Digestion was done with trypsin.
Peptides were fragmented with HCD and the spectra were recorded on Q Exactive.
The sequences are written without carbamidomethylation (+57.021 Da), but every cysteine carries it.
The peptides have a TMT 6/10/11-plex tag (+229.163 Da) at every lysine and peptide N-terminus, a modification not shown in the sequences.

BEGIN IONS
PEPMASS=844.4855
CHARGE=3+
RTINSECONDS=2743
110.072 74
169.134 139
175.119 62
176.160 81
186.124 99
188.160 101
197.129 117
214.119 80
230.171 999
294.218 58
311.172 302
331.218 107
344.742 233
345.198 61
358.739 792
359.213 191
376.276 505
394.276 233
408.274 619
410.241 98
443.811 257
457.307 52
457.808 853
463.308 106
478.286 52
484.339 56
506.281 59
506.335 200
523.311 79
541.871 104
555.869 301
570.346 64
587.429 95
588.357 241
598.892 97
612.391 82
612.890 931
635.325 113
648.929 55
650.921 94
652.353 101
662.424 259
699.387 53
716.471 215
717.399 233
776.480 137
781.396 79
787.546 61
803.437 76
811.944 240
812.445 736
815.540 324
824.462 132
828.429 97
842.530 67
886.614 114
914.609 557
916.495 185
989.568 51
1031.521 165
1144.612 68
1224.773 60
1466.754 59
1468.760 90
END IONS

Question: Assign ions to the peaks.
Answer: {"y_1": 376.276, "y_2": 523.311, "y_3": 652.353, "y_4": 781.396, "b_1": 587.429, "b_1(2+)": 294.218, "b_2": 716.471, "b_2(2+)": 358.739, "b_3": 815.540, "b_3(2+)": 408.274, "b_4": 914.609, "b_4(2+)": 457.808, "b_5(2+)": 506.335, "b_6(2+)": 555.869, "b_7": 1224.773, "b_7(2+)": 612.890, "b_8(2+)": 662.424, "b_10(2+)": 776.480, "y_2-17": 506.281, "y_3-64": 588.357, "y_3-17": 635.325, "y_4-64": 717.399, "y_6-64": 916.495, "y_7-64": 1031.521, "y_8-64": 1144.612, "a_3": 787.546, "a_4": 886.614, "VP-28 internal": 169.134, "VN-28 internal": 186.124, "VP internal": 197.129, "VN internal": 214.119, "PVN internal": 311.172, "VPVN internal": 410.241, "tag ion": 230.171}

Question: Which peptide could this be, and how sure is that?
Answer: KEVVPVNVLDAQEEM[Oxidation]K
Confidence in the match: firm, 99%

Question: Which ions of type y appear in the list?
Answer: y1, y2, y3 and y4.

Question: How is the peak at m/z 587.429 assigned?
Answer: That peak, m/z 587.429, is b_1: the first residue (K), charge 1+.

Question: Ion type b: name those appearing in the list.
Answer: b1, b2, b3, b4, b5, b6, b7, b8 and b10.

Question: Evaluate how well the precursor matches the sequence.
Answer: Error +2.4 ppm vs. calculated m/z 844.4834.